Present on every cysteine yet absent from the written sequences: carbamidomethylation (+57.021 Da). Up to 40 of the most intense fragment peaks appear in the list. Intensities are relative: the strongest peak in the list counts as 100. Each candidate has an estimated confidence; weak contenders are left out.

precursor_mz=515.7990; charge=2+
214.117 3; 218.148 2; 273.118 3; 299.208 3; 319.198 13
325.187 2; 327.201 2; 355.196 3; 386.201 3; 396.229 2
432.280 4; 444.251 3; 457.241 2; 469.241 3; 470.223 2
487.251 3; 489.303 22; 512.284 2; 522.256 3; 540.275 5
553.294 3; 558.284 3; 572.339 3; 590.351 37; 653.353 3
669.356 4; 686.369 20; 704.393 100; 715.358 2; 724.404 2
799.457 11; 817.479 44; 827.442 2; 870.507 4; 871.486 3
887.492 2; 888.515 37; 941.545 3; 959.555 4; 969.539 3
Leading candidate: AAALNTGLTAK
Estimated confidence: almost certain
Modified residues: none | Elemental formula: C44H79N13O15 | Theoretical neutral mass: 1029.5819 Da | Matched intensity: 78% | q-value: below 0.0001 | Source protein: Non-specific DNA-binding protein Dps/iron-binding ferritin-like antioxidant protein/ferroxidase (CCNA_02966, A0A0H3CBW7) | Protein positions: 2-12 | Organism: Caulobacter vibrioides | Residues the ladder does not order: A10-K11
Peaks accounted for:
* 214.12 = b3
* 218.15 = y2
* 273.12 = internal NTG
* 299.21 = a4
* 319.20 = y3
* 327.20 = b4
* 386.20 = internal LNTG
* 432.28 = y4
* 489.30 = y5
* 572.34 = y6-H2O
* 590.35 = y6
* 704.39 = y7
* 817.48 = y8
* 870.51 = y9-H2O
* 871.49 = y9-NH3
* 888.52 = y9
* 941.55 = y10-H2O
* 959.56 = y10

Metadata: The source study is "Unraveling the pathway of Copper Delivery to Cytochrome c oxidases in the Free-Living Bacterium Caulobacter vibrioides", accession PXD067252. Source organism: Caulobacter vibrioides NA1000. The proteins underwent trypsin digestion. Run on timsTOF Pro.